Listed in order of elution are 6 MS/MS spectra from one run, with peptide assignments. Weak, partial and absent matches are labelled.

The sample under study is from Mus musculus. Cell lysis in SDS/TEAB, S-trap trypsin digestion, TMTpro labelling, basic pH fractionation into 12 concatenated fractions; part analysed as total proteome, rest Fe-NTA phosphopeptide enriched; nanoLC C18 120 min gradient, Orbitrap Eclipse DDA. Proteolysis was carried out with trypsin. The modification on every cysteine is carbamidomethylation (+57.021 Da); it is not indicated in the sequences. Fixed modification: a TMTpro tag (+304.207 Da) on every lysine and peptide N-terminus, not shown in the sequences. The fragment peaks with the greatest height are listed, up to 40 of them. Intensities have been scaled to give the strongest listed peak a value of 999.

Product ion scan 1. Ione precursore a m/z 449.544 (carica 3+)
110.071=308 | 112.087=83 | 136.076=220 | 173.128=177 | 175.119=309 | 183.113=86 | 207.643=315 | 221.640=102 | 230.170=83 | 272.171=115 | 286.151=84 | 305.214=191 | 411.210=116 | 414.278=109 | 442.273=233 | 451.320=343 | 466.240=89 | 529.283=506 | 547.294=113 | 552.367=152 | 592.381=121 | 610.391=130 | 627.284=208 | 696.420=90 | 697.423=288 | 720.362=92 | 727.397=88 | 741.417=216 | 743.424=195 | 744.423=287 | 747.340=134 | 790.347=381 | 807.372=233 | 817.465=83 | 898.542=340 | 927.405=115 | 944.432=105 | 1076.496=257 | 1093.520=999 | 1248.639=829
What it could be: {"HYDS[Phospho]RER": 0.90}
Organism: Mus musculus; Neutral mass: 1345.610 Da; Residues whose order the peaks leave open: Y2-D3, S4-E6
Assignments:
110.071=308 = imm. H | 112.087=83 = imm. R-NH3 | 136.076=220 = imm. Y | 173.128=177 = ? | 175.119=309 = y1 | 183.113=86 = ? | 207.643=315 = ? | 221.640=102 = b1^2+ | 230.170=83 = ? | 272.171=115 = ? | 286.151=84 = y2-H2O | 305.214=191 = intact tag | 411.210=116 = ? | 414.278=109 = a1 | 442.273=233 = b1 | 451.320=343 = ? | 466.240=89 = ? | 529.283=506 = y4-H3PO4 | 547.294=113 = ? | 552.367=152 = ? | 592.381=121 = ? | 610.391=130 = ? | 627.284=208 = ? | 696.420=90 = ? | 697.423=288 = ? | 720.362=92 = b3 | 727.397=88 = ? | 741.417=216 = ? | 743.424=195 = ? | 744.423=287 = ? | 747.340=134 = ? | 790.347=381 = ? | 807.372=233 = y6-H3PO4 | 817.465=83 = ? | 898.542=340 = ? | 927.405=115 = ? | 944.432=105 = ? | 1076.496=257 = ? | 1093.520=999 = ? | 1248.639=829 = ?

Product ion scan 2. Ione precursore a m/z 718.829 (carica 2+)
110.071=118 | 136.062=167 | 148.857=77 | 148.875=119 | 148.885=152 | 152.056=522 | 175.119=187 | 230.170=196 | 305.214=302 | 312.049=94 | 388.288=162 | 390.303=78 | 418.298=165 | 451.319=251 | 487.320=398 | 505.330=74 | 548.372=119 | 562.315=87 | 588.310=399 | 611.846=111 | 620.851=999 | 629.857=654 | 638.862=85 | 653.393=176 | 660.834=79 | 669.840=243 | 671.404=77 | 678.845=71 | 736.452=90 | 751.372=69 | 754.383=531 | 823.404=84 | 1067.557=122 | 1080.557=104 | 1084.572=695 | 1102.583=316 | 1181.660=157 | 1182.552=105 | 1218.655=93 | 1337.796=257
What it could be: {"LS[Phospho]PS[Phospho]PTSQR": 0.95}
Organism: Mus musculus; Neutral mass: 1435.643 Da; Residues whose order the peaks leave open: S2-S4, P5-Q8
Assignments:
110.071=118 = ? | 136.062=167 = ? | 148.857=77 = ? | 148.875=119 = ? | 148.885=152 = ? | 152.056=522 = ? | 175.119=187 = y1 | 230.170=196 = ? | 305.214=302 = intact tag | 312.049=94 = ? | 388.288=162 = ? | 390.303=78 = a1 | 418.298=165 = b1 | 451.319=251 = ? | 487.320=398 = b2-H3PO4 | 505.330=74 = ? | 548.372=119 = ? | 562.315=87 = ? | 588.310=399 = y5 | 611.846=111 = ? | 620.851=999 = ? | 629.857=654 = ? | 638.862=85 = ? | 653.393=176 = ? | 660.834=79 = ? | 669.840=243 = p-H3PO4^2+ | 671.404=77 = ? | 678.845=71 = ? | 736.452=90 = ? | 751.372=69 = b4-H3PO4 | 754.383=531 = y7-H3PO4 | 823.404=84 = ? | 1067.557=122 = ? | 1080.557=104 = ? | 1084.572=695 = ? | 1102.583=316 = ? | 1181.660=157 = ? | 1182.552=105 = ? | 1218.655=93 = ? | 1337.796=257 = ?

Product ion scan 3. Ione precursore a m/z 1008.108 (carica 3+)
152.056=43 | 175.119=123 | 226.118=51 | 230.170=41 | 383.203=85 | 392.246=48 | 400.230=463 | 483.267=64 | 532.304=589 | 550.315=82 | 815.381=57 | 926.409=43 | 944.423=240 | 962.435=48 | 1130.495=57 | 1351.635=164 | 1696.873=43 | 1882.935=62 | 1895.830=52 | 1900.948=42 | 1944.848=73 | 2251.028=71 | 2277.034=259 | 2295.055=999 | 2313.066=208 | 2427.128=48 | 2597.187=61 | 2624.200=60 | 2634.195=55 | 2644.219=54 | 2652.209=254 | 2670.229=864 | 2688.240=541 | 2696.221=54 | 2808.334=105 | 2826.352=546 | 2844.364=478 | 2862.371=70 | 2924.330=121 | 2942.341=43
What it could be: {"SGT[Phospho]PPRPGSVTNMQADECTAT[Phospho]PQR": 0.70, "SGTPPRPGS[Phospho]VTNMQADECTAT[Phospho]PQR": 0.05}
These differ only in where the modification sits.
Neutral mass: 3021.302 Da
Assignments (first sequence):
152.056=43 = ? | 175.119=123 = y1 | 226.118=51 = ? | 230.170=41 = ? | 383.203=85 = y3-NH3 | 392.246=48 = b1 | 400.230=463 = y3 | 483.267=64 = y4-H3PO4 | 532.304=589 = b3-H3PO4 | 550.315=82 = ? | 815.381=57 = y7-H3PO4 | 926.409=43 = ? | 944.423=240 = y8-H3PO4 | 962.435=48 = ? | 1130.495=57 = y10-H3PO4 | 1351.635=164 = ? | 1696.873=43 = b14-H3PO4 | 1882.935=62 = b16-H3PO4 | 1895.830=52 = ? | 1900.948=42 = ? | 1944.848=73 = y18-H3PO4 | 2251.028=71 = ? | 2277.034=259 = ? | 2295.055=999 = y21-H3PO4 | 2313.066=208 = ? | 2427.128=48 = ? | 2597.187=61 = ? | 2624.200=60 = ? | 2634.195=55 = ? | 2644.219=54 = ? | 2652.209=254 = ? | 2670.229=864 = ? | 2688.240=541 = ? | 2696.221=54 = ? | 2808.334=105 = ? | 2826.352=546 = ? | 2844.364=478 = ? | 2862.371=70 = ? | 2924.330=121 = ? | 2942.341=43 = ?

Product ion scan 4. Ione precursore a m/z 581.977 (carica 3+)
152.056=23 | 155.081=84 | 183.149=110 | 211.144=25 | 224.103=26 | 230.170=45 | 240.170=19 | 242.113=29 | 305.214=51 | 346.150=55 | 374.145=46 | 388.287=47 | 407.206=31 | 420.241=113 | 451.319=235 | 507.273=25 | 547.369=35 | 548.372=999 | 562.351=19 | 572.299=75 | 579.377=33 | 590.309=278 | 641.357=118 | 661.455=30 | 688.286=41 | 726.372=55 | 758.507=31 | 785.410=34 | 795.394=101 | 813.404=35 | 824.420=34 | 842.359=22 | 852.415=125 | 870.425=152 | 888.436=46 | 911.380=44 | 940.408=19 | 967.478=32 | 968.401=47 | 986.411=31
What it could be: {"DST[Phospho]PGSGPLPK": 0.98}
Organism: Mus musculus; Neutral mass: 1742.909 Da; Residues whose order the peaks leave open: P4-G5, S6-G7
Assignments:
152.056=23 = ? | 155.081=84 = int PG | 183.149=110 = int PL-CO | 211.144=25 = int PL | 224.103=26 = int PGS-H2O | 230.170=45 = ? | 240.170=19 = ? | 242.113=29 = int PGS | 305.214=51 = intact tag | 346.150=55 = ? | 374.145=46 = ? | 388.287=47 = ? | 407.206=31 = ? | 420.241=113 = b1 | 451.319=235 = y1 | 507.273=25 = b2 | 547.369=35 = ? | 548.372=999 = y2 | 562.351=19 = ? | 572.299=75 = ? | 579.377=33 = ? | 590.309=278 = b3-H3PO4 | 641.357=118 = ? | 661.455=30 = y3 | 688.286=41 = b3 | 726.372=55 = ? | 758.507=31 = y4 | 785.410=34 = ? | 795.394=101 = ? | 813.404=35 = ? | 824.420=34 = ? | 842.359=22 = b5 | 852.415=125 = ? | 870.425=152 = ? | 888.436=46 = b7-H3PO4 | 911.380=44 = b6-H2O | 940.408=19 = ? | 967.478=32 = ? | 968.401=47 = b7-H2O | 986.411=31 = b7

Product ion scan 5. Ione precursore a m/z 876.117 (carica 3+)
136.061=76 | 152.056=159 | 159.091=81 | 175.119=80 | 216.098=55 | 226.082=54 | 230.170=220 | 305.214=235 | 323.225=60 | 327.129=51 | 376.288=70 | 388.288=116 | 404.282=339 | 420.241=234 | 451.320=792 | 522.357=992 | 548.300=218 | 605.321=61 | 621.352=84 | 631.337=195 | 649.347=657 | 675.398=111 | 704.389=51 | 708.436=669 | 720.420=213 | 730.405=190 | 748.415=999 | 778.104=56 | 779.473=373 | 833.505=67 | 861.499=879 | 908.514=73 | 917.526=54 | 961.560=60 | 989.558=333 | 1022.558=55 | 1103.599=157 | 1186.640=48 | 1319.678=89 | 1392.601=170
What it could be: {"DQTVIQNTDGNNNEAWAK": 0.99}
Organism: Bos taurus; Neutral mass: 2625.329 Da; Residues whose order the peaks leave open: T8-D9, G10-N12
Assignments:
136.061=76 = ? | 152.056=159 = ? | 159.091=81 = imm. W | 175.119=80 = ? | 216.098=55 = int NT | 226.082=54 = ? | 230.170=220 = ? | 305.214=235 = intact tag | 323.225=60 = ? | 327.129=51 = ? | 376.288=70 = ? | 388.288=116 = ? | 404.282=339 = ? | 420.241=234 = b1 | 451.320=792 = y1 | 522.357=992 = y2 | 548.300=218 = b2 | 605.321=61 = ? | 621.352=84 = a3 | 631.337=195 = b3-H2O | 649.347=657 = b3 | 675.398=111 = ? | 704.389=51 = ? | 708.436=669 = y3 | 720.420=213 = a4 | 730.405=190 = b4-H2O | 748.415=999 = b4 | 778.104=56 = ? | 779.473=373 = y4 | 833.505=67 = a5 | 861.499=879 = b5 | 908.514=73 = y5 | 917.526=54 = ? | 961.560=60 = a6 | 989.558=333 = b6 | 1022.558=55 = y6 | 1103.599=157 = b7 | 1186.640=48 = b8-H2O | 1319.678=89 = b9 | 1392.601=170 = ?

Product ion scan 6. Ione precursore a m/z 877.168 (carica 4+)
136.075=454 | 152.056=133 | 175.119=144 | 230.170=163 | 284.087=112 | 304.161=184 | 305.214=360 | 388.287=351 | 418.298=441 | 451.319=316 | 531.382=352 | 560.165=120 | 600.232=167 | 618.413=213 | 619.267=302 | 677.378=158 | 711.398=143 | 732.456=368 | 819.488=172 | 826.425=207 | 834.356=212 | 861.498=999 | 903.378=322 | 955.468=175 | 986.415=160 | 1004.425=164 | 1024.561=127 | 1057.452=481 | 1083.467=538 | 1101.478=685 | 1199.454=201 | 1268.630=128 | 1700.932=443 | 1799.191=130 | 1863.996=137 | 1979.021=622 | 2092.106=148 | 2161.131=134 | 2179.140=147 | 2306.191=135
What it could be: {"ILSNEYEDKYDLSQPTS[Phospho]SQGEEER": 0.75, "ILSNEYEDKYDLSQPT[Phospho]SSQGEEER": 0.20}
These differ only in where the modification sits.
Organism: Mus musculus; Neutral mass: 3504.643 Da
Assignments (first sequence):
136.075=454 = imm. Y | 152.056=133 = ? | 175.119=144 = y1 | 230.170=163 = ? | 284.087=112 = ? | 304.161=184 = y2 | 305.214=360 = intact tag | 388.287=351 = ? | 418.298=441 = b1 | 451.319=316 = ? | 531.382=352 = b2 | 560.165=120 = ? | 600.232=167 = y10^2+ | 618.413=213 = b3 | 619.267=302 = y5 | 677.378=158 = int EDK | 711.398=143 = int DKY | 732.456=368 = b4 | 819.488=172 = ? | 826.425=207 = int DKYD | 834.356=212 = y7 | 861.498=999 = b5 | 903.378=322 = ? | 955.468=175 = ? | 986.415=160 = ? | 1004.425=164 = y9-H3PO4 | 1024.561=127 = b6 | 1057.452=481 = ? | 1083.467=538 = ? | 1101.478=685 = y10-H3PO4 | 1199.454=201 = y10 | 1268.630=128 = b8 | 1700.932=443 = b9 | 1799.191=130 = ? | 1863.996=137 = b10 | 1979.021=622 = b11 | 2092.106=148 = b12 | 2161.131=134 = b13-H2O | 2179.140=147 = b13 | 2306.191=135 = ?